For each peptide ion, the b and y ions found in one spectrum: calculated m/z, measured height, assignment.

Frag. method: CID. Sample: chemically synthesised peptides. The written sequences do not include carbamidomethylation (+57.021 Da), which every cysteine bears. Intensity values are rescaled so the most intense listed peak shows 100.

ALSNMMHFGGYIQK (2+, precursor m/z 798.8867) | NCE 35
275.171 = 8 y2
386.203 = 3 b4
388.255 = 9 y3
406.719 = 2 y7 2+
475.248 = 4 y8 2+
517.244 = 14 b5
540.768 = 3 y9 2+
551.319 = 7 y4
605.263 = 3 b11 2+
606.289 = 3 y10 2+
608.340 = 12 y5
648.284 = 9 b6
661.805 = 3 b12 2+
663.310 = 23 y11 2+
665.362 = 56 y6
706.826 = 100 y12 2+
725.834 = 2 b13 2+
763.368 = 6 y13 2+
785.343 = 31 b7
812.430 = 56 y7
932.412 = 35 b8
949.489 = 89 y8
989.433 = 11 b9
1046.455 = 9 b10
1080.530 = 55 y9
1209.518 = 32 b11
1211.570 = 21 y10
1322.602 = 42 b12
1325.613 = 6 y11
1412.645 = 9 y12
1450.661 = 25 b13

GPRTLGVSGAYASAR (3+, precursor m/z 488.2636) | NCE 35
175.119 = 2 y1
246.156 = 6 y2
284.148 = 22 y5 2+
319.666 = 6 y6 2+
333.188 = 32 y3
341.206 = 8 b7 2+
348.177 = 9 y7 2+
384.722 = 22 b8 2+
391.693 = 38 y8 2+
404.225 = 78 y4
413.233 = 17 b9 2+
441.227 = 3 y9 2+
448.751 = 79 b10 2+
525.314 = 2 b5
526.280 = 1 y11 2+
530.283 = 71 b11 2+
565.801 = 44 b12 2+
567.289 = 100 y5
582.336 = 4 b6
609.317 = 7 b13 2+
638.326 = 16 y6
644.836 = 2 b14 2+
654.855 = 2 y13 2+
681.404 = 35 b7
695.347 = 23 y7
768.436 = 10 b8
782.379 = 13 y8
825.458 = 4 b9
896.495 = 12 b10

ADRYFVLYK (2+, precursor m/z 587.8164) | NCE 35
310.176 = 28 y2
343.172 = 3 b3
423.260 = 17 y3
433.232 = 3 b7 2+
494.784 = 84 y7 2+
506.236 = 3 b4
514.764 = 1 b8 2+
522.329 = 5 y4
653.304 = 6 b5
669.397 = 4 y5
752.373 = 34 b6
832.460 = 7 y6
865.457 = 100 b7
1028.520 = 57 b8

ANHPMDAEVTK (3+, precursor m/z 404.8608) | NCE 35
147.113 = 9 y1
174.118 = 5 y3 2+
186.087 = 7 b2
238.639 = 55 y4 2+
248.160 = 18 y2
274.158 = 23 y5 2+
276.123 = 7 b5 2+
323.146 = 25 b3
331.671 = 14 y6 2+
333.637 = 32 b6 2+
347.229 = 100 y3
369.155 = 27 b7 2+
420.199 = 9 b4
433.677 = 34 b8 2+
445.718 = 70 y8 2+
476.271 = 75 y4
483.211 = 9 b9 2+
514.247 = 27 y9 2+
533.735 = 5 b10 2+
547.309 = 48 y5
551.240 = 14 b5
571.269 = 75 y10 2+
662.336 = 45 y6
666.266 = 25 b6
737.304 = 11 b7
866.346 = 5 b8
890.429 = 2 y8

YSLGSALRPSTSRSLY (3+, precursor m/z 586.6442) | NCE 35
251.103 = 8 b2
421.208 = 2 b4
424.735 = 5 b8 2+
455.735 = 1 y8 2+
508.240 = 1 b5
533.786 = 6 y9 2+
625.846 = 8 y11 2+
669.362 = 12 y12 2+
688.868 = 5 b13 2+
697.873 = 44 y13 2+
754.415 = 100 y14 2+
788.926 = 4 b15 2+
797.931 = 23 y15 2+
910.463 = 6 y8